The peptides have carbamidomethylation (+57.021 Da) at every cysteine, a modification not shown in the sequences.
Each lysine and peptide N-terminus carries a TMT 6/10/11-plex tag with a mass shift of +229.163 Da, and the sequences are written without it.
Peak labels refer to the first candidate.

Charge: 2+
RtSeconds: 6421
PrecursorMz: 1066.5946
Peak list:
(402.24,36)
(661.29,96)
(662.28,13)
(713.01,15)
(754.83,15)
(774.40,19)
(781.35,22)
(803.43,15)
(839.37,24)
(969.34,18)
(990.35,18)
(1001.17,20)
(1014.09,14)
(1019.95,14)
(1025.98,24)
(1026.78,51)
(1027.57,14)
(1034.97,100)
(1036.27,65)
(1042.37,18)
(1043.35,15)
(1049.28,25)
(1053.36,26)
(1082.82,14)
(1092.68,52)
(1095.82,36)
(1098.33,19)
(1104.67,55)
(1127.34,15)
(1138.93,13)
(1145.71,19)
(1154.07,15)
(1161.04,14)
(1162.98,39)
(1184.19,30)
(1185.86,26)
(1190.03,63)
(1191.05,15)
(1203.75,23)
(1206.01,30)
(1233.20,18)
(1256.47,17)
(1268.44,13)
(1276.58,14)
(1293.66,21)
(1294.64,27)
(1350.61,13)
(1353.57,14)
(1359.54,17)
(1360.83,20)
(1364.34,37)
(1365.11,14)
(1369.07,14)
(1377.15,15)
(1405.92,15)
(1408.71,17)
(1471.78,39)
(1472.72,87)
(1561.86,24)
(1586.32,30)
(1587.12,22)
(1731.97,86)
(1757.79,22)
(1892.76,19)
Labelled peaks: [(661.29, "y4"), (774.40, "y5 +L"), (1293.66, "y10"), (402.24, "b2 +GD"), (839.37, "b7"), (1471.78, "b13"), (662.28, "y4 isotope")]
ID: GDP(ox)GPP(ox)GP(ox)PPVILPGMK
Certainty: long shot
Alternatives: GDP(ox)GPP(ox)GPP(ox)PVILPGMK (long shot); GDP(ox)GPP(ox)GPPP(ox)VILPGMK (long shot)
Observed mass: 2131.175 Da

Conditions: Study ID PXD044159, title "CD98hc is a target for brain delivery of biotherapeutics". This sample is of Homo sapiens origin. Protease for the digest: trypsin. Acquisition details: instrument Orbitrap Fusion, fragmentation CID. Low-resolution MS/MS; allow 0.5 m/z on fragment masses.